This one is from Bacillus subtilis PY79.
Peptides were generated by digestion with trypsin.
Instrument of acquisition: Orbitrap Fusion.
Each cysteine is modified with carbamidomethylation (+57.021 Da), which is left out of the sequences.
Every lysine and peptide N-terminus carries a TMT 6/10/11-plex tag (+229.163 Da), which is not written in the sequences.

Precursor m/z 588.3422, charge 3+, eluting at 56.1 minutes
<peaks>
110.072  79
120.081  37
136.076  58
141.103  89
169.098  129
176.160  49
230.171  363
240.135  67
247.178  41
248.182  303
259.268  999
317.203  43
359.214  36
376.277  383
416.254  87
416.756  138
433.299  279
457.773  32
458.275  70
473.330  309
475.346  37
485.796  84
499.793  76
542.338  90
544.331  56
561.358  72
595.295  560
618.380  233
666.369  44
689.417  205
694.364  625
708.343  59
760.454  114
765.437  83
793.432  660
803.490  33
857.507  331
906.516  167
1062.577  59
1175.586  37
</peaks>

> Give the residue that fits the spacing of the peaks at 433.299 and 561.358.
Spacing 128.059 -> glutamine (Q), residue mass 128.059.

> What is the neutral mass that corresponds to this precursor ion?
Mass (neutral) 1762.005 Da, computed as (m/z − 1.00728) × 3.

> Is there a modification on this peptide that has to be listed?
None to report.

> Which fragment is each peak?
376.28 = y1+ | 433.30 = y2+ | 561.36 = y3+ | 618.38 = y4+ | 689.42 = y5+ | 760.45 = y6+ | 857.51 = y7+ | 485.80 = y8++ | 317.20 = b1+ | 595.30 = b3+ | 694.36 = b4+ | 793.43 = b5+ | 906.52 = b6+ | 544.33 = y3-NH3+ | 666.37 = a4+ | 765.44 = a5+ | 141.10 = PA-CO internal | 169.10 = PA internal | 240.14 = PAA internal | 136.08 = immonium Y | 230.17 = whole tag

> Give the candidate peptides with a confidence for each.
SYDVVIPAAGQGK 99%

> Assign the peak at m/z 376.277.
m/z 376.277 is y1+: the last residue (K), charge 1+.

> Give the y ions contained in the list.
y1, y2, y3, y4, y5, y6, y7 and y8.

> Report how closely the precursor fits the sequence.
Theoretical m/z 588.3416; mass error +1.0 ppm.

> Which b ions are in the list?
b1, b3, b4, b5 and b6.